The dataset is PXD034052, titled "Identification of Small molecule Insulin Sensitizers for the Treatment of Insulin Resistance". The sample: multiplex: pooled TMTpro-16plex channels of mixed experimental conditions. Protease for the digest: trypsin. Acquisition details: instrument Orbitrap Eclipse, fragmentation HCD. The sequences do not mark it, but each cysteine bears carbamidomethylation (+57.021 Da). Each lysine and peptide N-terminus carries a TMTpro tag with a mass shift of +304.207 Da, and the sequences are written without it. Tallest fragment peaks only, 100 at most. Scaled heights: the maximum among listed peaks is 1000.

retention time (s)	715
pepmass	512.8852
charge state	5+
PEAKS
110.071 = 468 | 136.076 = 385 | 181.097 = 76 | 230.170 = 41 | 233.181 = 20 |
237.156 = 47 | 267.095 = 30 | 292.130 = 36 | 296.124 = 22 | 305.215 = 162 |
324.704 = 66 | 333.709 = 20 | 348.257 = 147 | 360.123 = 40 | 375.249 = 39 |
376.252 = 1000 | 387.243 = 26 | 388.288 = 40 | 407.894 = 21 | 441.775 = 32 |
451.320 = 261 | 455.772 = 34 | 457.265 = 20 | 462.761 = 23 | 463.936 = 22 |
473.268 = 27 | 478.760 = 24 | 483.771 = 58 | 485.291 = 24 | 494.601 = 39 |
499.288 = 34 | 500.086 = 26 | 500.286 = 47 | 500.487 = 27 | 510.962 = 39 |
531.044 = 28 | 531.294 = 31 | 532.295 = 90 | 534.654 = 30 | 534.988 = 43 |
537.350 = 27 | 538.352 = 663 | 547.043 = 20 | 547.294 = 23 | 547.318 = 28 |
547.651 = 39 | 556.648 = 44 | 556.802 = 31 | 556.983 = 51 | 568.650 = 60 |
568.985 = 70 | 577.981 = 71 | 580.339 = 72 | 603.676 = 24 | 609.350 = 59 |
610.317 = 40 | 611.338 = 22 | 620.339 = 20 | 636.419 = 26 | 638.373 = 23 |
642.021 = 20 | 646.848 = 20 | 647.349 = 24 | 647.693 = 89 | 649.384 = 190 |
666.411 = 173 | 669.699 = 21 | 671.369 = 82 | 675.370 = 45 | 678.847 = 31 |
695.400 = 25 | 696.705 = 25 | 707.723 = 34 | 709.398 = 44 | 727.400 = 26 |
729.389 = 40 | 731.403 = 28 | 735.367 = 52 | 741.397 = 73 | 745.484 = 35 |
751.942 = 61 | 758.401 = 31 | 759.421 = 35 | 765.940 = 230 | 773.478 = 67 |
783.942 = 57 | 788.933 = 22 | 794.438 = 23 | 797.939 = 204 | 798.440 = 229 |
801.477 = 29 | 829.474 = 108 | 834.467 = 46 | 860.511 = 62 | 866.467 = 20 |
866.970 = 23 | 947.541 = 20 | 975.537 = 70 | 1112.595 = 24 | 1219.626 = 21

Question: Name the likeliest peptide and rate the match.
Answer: APM[+15.9949]DSHGLRPVLHYQSK
Chance of being right: 0.99

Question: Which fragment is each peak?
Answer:
mz,ion
451.32,y1 +K
538.35,y2 +S
666.41,y3 +Q
333.71,y3++
829.47,y4 +Y
483.77,y5++ +H
638.37,y8++ +PVL
801.48,y11++ +GLR
534.65,y11+++
580.34,y12+++ +H
609.35,y13+++ +S
647.69,y14+++ +D
696.71,y15+++ +M[+15.9949]
376.25,b1 +A
620.34,b3 +PM[+15.9949]
735.37,b4 +D
741.40,b11++
494.60,b11+++
797.94,b12++ +L
532.30,b12+++
866.47,b13++ +H
577.98,b13+++
649.38,y3-NH3
324.70,y3-H2O++
671.37,b4-CH4SO
758.40,b5-CH4SO
788.93,b12-H2O++
348.26,a1
500.09,precursor-CH4SO^5
292.13,int YQ
360.12,int PM[+15.9949]D
110.07,immonium H
136.08,immonium Y
305.22,whole tag
500.29,precursor-CH4SO^5 isotope
500.49,precursor-CH4SO^5 2nd isotope
534.99,y11+++ isotope
798.44,b12++ isotope
866.97,b13++ isotope

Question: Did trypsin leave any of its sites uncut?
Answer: No, none.

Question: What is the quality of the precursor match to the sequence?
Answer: The error is +0.7 ppm relative to the theoretical m/z of 512.8848.

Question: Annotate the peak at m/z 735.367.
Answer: The m/z 735.367 peak is b4, meaning the first 4 residues (APMD), charge 1+.

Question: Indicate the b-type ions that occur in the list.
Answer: b1, b3, b4, b11, b12 and b13.